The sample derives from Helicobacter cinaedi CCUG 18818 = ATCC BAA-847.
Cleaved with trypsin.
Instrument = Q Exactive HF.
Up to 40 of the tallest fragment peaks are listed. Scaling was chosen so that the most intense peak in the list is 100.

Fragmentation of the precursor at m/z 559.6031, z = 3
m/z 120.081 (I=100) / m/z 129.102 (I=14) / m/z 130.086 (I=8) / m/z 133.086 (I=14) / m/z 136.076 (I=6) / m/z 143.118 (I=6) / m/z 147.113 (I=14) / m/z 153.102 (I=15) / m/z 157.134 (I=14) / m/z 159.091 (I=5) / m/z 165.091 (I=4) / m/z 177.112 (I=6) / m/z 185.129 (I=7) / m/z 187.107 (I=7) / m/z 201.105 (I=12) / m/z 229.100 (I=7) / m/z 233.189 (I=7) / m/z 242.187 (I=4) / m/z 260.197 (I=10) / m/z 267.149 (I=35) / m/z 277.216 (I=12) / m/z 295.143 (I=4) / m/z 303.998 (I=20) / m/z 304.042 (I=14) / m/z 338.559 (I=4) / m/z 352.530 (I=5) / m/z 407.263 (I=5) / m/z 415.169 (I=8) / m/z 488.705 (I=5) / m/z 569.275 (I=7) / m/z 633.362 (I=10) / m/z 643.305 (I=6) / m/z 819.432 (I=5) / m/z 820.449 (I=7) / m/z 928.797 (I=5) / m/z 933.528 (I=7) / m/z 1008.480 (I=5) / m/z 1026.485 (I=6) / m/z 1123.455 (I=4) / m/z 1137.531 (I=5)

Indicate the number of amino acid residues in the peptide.
The peptide is 13 residues long.

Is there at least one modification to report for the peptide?
No, nothing to report.

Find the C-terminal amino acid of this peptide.
K (lysine).

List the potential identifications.
  FFPMQGDHYFFLK - secure

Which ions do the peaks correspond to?
ion	m/z
y1	147.113
y2	260.197
y3	407.263
y8	1026.485
y10++	643.305
b2	295.143
b9	1123.455
y1-H2O	129.102
y1-NH3	130.086
y2-H2O	242.187
y8-H2O	1008.480
y9-NH3	1137.531
y9-NH3++	569.275
a2	267.149
int(PM-CO)	201.105
int(PM)	229.100
immonium F	120.081
immonium Y	136.076

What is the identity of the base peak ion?
It is immonium F at m/z 120.081: the immonium ion of phenylalanine.

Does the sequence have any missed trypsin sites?
None were missed.

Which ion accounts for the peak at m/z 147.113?
At m/z 147.113 the ion is y1, which denotes the last residue (K), charge 1+.